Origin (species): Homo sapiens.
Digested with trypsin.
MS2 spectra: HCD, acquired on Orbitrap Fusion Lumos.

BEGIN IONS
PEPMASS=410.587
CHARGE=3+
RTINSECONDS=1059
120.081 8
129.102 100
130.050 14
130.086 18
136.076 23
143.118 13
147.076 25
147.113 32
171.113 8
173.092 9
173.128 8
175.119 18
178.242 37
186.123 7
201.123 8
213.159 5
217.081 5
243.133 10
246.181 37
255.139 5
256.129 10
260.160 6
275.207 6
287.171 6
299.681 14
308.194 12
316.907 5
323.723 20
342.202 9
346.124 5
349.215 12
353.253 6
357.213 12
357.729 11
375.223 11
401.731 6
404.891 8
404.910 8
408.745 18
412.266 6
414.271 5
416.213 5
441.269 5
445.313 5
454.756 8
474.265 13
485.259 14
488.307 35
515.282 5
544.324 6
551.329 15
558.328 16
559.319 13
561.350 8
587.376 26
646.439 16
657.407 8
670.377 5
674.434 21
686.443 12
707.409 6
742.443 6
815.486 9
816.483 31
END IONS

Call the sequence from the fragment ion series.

For precursor m/z 410.587 and charge 3+: neutral mass 1228.739 Da.

y ladder (C-terminus first), start = water + proton (19.018):
y1 147.113: +128.095 = K
y2 246.181: +99.068 = V
y3 375.223: +129.042 = E
y4 488.307: +113.084 = L/I
y5 587.376: +99.069 = V
y6 686.443: +99.067 = V
y7 815.486: +129.043 = E
End of the y ladder to MH+: 414.26 = an open gap

b ladder (N-terminus first), start = proton (1.007):
b(n) 287.171: +286.164 = an open gap
b(n) 742.443: +455.272 = an open gap

Joining the ladders at b 287.171 and y 815.486: 128.10 = K

Putting the steps together: [286.164 Da]KEVVLEVK. This is not a full sequence. Mass does not tell L from I, so L stands for either.

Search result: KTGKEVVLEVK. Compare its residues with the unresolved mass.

286.164 = KTG (calculated 286.164)
Its calculated mass is 1228.739 Da, and the precursor gives 1228.739.

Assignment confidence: 99%
Peak assignments: {"y1-H2O": 129.102, "y1-NH3": 130.086, "y1": 147.113, "y2": 246.181, "b3": 287.171, "int(VLE)": 342.202, "y3-H2O": 357.213, "y3": 375.223, "precursor-NH3+++": 404.910, "int(TGKE)": 416.213, "int(EVVL)": 441.269, "y4": 488.307, "y10++": 551.329, "y5": 587.376, "y6": 686.443, "b7": 742.443, "y7": 815.486}